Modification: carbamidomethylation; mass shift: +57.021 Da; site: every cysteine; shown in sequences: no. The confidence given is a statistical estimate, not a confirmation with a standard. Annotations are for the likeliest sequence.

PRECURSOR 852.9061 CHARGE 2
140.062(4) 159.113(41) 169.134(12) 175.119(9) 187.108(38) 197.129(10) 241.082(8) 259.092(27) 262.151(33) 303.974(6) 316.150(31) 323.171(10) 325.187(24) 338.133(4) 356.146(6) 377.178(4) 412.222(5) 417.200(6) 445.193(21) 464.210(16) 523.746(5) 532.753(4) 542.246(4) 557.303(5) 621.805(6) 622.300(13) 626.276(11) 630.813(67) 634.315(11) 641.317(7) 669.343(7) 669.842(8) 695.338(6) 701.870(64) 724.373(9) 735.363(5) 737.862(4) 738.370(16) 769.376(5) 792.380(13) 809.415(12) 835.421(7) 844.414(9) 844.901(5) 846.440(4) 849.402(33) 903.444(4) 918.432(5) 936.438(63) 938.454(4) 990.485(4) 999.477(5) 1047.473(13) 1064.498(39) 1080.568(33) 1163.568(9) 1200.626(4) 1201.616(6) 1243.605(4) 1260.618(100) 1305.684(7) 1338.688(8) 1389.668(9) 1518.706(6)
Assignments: y1+ +R at 175.119 | y2+ +S at 262.151 | y3+ +D at 377.178 | y4+ +S at 464.210 | y6+ +GL at 634.315 | y7+ +T at 735.363 | y8+ +G at 792.380 | y9+ +G at 849.402 | y10+ +S at 936.438 | y11+ +Q at 1064.498 | y11++ at 532.753 | y12+ +V at 1163.568 | y13+ +P at 1260.618 | y13++ at 630.813 | y14+ +E at 1389.668 | y14++ at 695.338 | y15+ +E at 1518.706 | b2+ +SV at 187.108 | b3+ +E at 316.150 | b4+ +E at 445.193 | b5+ +P at 542.246 | b6+ +V at 641.317 | b7+ +Q at 769.376 | y10-H2O+ at 918.432 | y11-NH3+ at 1047.473 | y11-H2O++ at 523.746 | y13-H2O++ at 621.805 | y13-NH3++ at 622.300 | a2+ at 159.113 | a4+ at 417.200 | internal-PV-CO at 169.134 | internal-PV at 197.129 | internal-EE-H2O at 241.082 | internal-EE at 259.092 | internal-PVQ at 325.187 | internal-EEP-H2O at 338.133 | internal-EEP at 356.146 | internal-PVQS at 412.222
ID: SVEEPVQSGGTGLSDSR
Conf.: 99%
Could also be: none close
Mods: none; Molecular formula: C68H113N21O30; Calculated monoisotopic mass: 1703.7962 Da; Precursor mass error: +0.8 ppm; Explained intensity: 73%; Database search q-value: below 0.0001; Precursor neutral mass: 1703.798 Da; Order taken from the database: S1-V2, G12-L13

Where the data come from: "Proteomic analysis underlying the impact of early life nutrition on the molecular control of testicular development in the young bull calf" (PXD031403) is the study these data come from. Sampled organism(s): Bos taurus. The sample: material: testes parenchyma. Enzyme: trypsin. Acquired on Q Exactive with HCD.